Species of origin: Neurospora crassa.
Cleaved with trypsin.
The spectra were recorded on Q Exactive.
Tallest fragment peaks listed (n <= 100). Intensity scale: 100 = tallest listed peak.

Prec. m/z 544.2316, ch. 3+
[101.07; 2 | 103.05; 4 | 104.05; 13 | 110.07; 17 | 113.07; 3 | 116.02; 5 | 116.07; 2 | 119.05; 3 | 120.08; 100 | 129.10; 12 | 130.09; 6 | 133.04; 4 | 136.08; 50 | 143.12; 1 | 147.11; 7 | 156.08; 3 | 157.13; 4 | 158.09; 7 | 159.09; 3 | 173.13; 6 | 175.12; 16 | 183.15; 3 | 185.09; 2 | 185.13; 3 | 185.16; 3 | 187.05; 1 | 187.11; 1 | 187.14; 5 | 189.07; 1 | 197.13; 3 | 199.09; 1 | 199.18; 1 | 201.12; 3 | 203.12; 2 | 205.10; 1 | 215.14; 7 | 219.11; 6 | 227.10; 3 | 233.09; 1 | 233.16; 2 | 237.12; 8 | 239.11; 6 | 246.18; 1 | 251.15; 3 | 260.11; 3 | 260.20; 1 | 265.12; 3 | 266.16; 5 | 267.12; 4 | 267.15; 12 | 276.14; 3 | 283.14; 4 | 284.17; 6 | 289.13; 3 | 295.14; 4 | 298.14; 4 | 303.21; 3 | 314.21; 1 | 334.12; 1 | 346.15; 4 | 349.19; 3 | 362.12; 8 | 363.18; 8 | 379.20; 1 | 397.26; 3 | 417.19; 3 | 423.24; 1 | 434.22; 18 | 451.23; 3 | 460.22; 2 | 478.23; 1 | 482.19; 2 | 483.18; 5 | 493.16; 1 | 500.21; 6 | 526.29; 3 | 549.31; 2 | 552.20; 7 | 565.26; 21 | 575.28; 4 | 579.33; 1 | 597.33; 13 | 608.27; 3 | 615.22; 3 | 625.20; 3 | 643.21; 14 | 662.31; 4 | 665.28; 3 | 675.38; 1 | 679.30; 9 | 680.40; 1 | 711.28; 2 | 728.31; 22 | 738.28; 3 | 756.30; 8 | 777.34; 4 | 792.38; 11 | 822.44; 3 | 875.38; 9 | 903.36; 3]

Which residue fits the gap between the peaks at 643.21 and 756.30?
The observed gap, 113.09, agrees with the residue mass of leucine or isoleucine (L/I), 113.08.

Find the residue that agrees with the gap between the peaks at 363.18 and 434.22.
The spacing comes out at 71.04. That corresponds to alanine (A), residue mass 71.04.

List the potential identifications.
HTEDC[Carbamidomethyl]LFYMAGMR, confident

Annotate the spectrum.
120.08 -> imm. F, 136.08 -> imm. Y, 565.26 -> y5, 434.22 -> y4, 110.07 -> imm. H, 175.12 -> y1, 643.21 -> b5, 104.05 -> imm. M, 875.38 -> a7, 756.30 -> b6, 363.18 -> y3, 158.09 -> y1-NH3, 239.11 -> b2, 483.18 -> b4, 133.04 -> imm. C(cam), 346.15 -> y3-NH3, 417.19 -> y4-NH3, 738.28 -> b6-H2O, 903.36 -> b7, 615.22 -> a5, 289.13 -> y2-NH3, 625.20 -> b5-H2O, 260.11 -> internal MAG, 233.09 -> b4-H2O++, 189.07 -> internal GM

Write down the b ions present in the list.
b2, b4, b5, b6 and b7.